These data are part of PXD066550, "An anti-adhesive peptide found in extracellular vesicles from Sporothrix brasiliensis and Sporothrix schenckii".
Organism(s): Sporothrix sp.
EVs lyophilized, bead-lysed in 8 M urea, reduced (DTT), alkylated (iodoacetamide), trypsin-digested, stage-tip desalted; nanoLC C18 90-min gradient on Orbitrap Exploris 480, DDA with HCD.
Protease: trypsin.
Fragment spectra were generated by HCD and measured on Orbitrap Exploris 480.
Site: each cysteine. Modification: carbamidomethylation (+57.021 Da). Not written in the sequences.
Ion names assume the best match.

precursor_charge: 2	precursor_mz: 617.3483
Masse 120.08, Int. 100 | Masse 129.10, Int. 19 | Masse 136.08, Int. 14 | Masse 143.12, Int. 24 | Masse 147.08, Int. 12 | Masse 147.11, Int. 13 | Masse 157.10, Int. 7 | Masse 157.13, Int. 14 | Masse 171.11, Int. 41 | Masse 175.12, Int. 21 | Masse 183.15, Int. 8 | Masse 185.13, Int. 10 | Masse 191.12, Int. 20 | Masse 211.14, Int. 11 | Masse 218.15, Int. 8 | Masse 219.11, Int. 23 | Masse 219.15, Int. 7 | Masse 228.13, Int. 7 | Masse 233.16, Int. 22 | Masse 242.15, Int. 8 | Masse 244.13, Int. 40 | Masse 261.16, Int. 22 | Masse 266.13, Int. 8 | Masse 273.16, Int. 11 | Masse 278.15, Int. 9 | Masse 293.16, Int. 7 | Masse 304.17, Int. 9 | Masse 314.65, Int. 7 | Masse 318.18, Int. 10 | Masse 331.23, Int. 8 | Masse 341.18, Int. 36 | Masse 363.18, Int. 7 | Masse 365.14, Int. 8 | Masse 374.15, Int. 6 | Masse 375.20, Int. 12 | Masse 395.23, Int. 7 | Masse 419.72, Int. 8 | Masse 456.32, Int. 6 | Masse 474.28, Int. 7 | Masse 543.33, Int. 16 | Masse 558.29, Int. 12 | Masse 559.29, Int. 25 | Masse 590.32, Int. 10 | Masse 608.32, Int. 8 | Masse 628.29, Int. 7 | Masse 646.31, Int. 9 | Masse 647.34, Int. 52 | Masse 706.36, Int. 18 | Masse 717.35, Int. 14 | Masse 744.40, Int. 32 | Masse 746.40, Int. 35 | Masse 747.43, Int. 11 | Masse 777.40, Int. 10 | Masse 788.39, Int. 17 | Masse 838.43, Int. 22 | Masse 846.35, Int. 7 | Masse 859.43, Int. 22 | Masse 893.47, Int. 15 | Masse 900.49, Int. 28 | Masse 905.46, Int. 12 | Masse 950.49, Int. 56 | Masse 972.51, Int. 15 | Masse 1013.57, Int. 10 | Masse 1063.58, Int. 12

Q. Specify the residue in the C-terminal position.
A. Lysine (K)

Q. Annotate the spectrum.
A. 147.11 -> y1 +K; 218.15 -> y2 +A; 331.23 -> y3 +L; 590.32 -> y6 +GSD; 647.34 -> y7 +G; 746.40 -> y8 +V; 893.47 -> y9 +F; 950.49 -> y10 +G; 1063.58 -> y11 +I; 171.11 -> b2 +VA; 129.10 -> y1-H2O; 559.29 -> y12-NH3²⁺; 143.12 -> a2; 242.15 -> internal-AIG; 304.17 -> internal-GFV; 318.18 -> internal-IGF; 120.08 -> imm F

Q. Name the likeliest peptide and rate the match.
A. VAIGFVGGSDLAK - confident

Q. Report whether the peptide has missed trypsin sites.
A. Zero.